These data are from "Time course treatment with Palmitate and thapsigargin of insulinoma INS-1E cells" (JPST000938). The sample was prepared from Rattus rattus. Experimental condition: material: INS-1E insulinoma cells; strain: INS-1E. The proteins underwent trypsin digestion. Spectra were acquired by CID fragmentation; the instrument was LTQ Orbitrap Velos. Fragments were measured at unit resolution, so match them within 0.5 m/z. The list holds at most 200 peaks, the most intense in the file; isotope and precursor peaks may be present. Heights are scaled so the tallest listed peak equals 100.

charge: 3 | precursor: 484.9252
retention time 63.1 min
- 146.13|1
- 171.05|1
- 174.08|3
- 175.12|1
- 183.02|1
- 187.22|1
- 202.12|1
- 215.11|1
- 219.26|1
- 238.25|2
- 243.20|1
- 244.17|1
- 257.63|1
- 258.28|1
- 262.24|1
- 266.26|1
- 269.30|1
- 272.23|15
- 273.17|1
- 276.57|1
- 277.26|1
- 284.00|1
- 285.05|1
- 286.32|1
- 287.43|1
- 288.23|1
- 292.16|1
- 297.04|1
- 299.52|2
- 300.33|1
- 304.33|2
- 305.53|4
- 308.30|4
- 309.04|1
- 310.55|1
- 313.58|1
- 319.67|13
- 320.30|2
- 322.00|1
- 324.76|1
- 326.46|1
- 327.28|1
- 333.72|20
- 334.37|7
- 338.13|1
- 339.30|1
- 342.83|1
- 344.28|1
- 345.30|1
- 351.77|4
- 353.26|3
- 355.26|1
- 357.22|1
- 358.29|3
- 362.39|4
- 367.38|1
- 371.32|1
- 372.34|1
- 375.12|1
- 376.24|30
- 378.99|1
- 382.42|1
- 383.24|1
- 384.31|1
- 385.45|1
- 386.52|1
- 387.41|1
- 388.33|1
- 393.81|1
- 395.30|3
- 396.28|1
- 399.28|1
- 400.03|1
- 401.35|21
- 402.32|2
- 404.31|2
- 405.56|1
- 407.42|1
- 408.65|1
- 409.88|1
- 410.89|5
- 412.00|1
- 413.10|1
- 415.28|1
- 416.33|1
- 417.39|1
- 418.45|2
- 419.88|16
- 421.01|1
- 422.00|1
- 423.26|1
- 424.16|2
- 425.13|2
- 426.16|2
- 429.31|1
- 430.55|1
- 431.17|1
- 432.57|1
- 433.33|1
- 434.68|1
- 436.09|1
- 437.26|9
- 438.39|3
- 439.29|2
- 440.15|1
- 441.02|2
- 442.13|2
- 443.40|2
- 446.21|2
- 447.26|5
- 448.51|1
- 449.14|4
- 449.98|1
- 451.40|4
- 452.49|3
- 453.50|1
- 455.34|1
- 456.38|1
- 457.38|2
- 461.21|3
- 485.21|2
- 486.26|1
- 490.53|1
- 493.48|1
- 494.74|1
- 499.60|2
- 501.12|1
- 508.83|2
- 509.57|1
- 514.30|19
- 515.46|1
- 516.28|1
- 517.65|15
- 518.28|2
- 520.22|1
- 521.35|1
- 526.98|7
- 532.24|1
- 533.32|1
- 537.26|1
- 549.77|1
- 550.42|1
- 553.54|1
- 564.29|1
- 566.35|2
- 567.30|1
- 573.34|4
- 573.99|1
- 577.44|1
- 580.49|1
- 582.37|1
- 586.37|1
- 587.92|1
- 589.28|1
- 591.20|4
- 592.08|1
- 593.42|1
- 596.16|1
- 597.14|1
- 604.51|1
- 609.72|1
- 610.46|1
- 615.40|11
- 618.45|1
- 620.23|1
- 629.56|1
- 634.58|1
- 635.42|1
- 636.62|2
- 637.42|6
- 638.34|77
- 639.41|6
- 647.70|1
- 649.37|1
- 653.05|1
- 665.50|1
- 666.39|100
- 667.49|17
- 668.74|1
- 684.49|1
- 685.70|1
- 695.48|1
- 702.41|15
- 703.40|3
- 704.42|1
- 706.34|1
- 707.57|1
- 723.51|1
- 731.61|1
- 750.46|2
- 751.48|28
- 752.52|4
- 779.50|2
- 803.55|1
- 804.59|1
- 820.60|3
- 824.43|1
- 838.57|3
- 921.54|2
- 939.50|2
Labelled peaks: 638.34 = b_2; 376.24 = b_3(2+); 751.48 = b_3; 401.35 = y_3; 514.30 = y_4; 419.88 = b_4(2+); 702.41 = y_6; 272.23 = y_2; 517.65 = y_8(2+); 319.67 = b_2(2+); 615.40 = y_5; 526.98 = b_6(2+); 639.41 = b_2 M+1; 308.30 = y_5(2+); 351.77 = y_6(2+); 752.52 = b_3 M+1; 838.57 = b_4; 703.40 = y_6 M+1; 921.54 = b_5-H2O; 402.32 = y_3 M+1; 515.46 = y_4 M+1
Likeliest peptide: [+304.2054]-DW[+31.9898]LSTLEPR
Conf.: 85%
Formula: C57[13C]7H101N16[15N]O21 | Error: -1.7 ppm | Intensity explained: 43% | Bond coverage: 7 of 8 | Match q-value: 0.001 | Protein: Vacuolar protein sorting-associated protein 51 homolog (Vps51, A6HZC7) | Neutral mass: 1451.754 Da | Stretches of unproven order: P8-R9